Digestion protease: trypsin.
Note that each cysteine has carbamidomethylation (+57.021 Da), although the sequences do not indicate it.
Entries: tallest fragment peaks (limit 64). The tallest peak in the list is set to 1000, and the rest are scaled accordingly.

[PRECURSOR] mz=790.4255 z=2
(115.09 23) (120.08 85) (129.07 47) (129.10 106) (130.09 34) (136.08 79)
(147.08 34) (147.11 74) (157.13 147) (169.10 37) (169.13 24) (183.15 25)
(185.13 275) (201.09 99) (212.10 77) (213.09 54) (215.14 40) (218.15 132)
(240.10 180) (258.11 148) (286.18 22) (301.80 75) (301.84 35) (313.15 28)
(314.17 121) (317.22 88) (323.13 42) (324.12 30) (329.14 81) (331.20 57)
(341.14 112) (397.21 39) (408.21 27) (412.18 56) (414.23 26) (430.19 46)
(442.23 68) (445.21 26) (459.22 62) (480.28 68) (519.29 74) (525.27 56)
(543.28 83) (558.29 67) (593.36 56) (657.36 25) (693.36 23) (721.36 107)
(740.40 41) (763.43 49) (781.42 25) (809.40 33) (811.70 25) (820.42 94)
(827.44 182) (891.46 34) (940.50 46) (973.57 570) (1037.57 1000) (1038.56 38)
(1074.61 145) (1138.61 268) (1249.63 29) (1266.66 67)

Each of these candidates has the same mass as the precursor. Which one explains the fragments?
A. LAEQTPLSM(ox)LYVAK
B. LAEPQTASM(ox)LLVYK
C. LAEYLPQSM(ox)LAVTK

The answer is A, LAEQTPLSM(ox)LYVAK. Matched b and y ions stand at 16 for A, 5 for B and 4 for C.

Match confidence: 99%
Assigned peaks: y1-H2O (129.10), y1-NH3 (130.09), Y immonium (136.08), y1 (147.11), a2 (157.13), b2 (185.13), int AE (201.09), y2 (218.15), int EQ-H2O (240.10), int EQ (258.11), a3 (286.18), b3 (314.17), y3 (317.22), int AEQ (329.14), a4 (414.23), int AEQT (430.19), b4 (442.23), int PLSM(ox) (445.21), y4 (480.28), y9 2+ (519.29), b5-H2O (525.27), b5 (543.28), y5 (593.36), int PLSM(ox)LY (721.36), y6 (740.40), precursor-H2O 2+ (781.42), y7 (827.44), y8 (940.50), y9-CH4SO (973.57), y9 (1037.57), y10-CH4SO (1074.61), y10 (1138.61), y11-NH3 (1249.63), y11 (1266.66)